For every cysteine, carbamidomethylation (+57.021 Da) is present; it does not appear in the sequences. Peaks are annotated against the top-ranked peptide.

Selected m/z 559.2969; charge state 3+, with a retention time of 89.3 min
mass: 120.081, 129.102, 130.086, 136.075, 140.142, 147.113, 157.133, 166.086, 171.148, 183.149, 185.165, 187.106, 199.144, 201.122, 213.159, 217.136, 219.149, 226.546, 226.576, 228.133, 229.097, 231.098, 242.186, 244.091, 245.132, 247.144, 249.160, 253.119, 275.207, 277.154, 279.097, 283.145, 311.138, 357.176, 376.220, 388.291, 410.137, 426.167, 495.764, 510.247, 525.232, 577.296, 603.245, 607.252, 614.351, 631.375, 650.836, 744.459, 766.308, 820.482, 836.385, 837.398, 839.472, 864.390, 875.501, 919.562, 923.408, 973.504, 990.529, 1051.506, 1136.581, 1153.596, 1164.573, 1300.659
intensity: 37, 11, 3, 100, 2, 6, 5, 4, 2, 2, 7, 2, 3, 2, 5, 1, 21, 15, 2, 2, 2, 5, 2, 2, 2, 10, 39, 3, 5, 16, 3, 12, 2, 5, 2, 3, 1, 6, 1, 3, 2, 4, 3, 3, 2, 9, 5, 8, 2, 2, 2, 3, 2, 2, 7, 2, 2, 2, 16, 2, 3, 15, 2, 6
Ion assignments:
- 147.113: y1 +K
- 275.207: y2 +K
- 388.291: y3 +I
- 631.375: y5 +NE
- 744.459: y6 +I
- 875.501: y7 +M
- 990.529: y8 +D
- 495.764: y8++
- 1153.596: y9 +Y
- 577.296: y9++
- 1300.659: y10 +F
- 650.836: y10++
- 277.154: b2 +YL
- 376.220: b3 +V
- 129.102: y1-H2O
- 130.086: y1-NH3
- 614.351: y5-NH3
- 973.504: y8-NH3
- 1136.581: y9-NH3
- 249.160: a2
- 185.165: internal LV-CO
- 213.159: internal LV
- 217.136: internal MI-CO
- 219.149: internal VF-CO
- 228.133: internal IN
- 242.186: internal IK
- 244.091: internal NE
- 245.132: internal MI
- 247.144: internal VF
- 279.097: internal YD
- 283.145: internal FY-CO
- 311.138: internal FY
- 357.176: internal INE
- 410.137: internal YDM
- 426.167: internal FYD
- 525.232: internal VFYD
- 120.081: imm F
- 136.075: imm Y
Likeliest peptide: YLVFYDMINEIKK, 99%
Modified residues: none | Monoisotopic mass: 1674.8691 Da | Precursor error: -0.1 ppm | Intensity explained: 83% | Protein: Diguanylate cyclase (GGDEF) domain-containing protein (Ferpe_1355, H9UD39) | Organism: Fervidobacterium pennivorans

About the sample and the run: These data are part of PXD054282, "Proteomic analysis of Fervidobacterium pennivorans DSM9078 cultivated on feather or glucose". Taxonomy: Fervidobacterium pennivorans DSM 9078. Experimental condition: strain: DSM 9078; genome: CP003260. Proteolysis was carried out with trypsin. Acquisition was done on Orbitrap Exploris 480.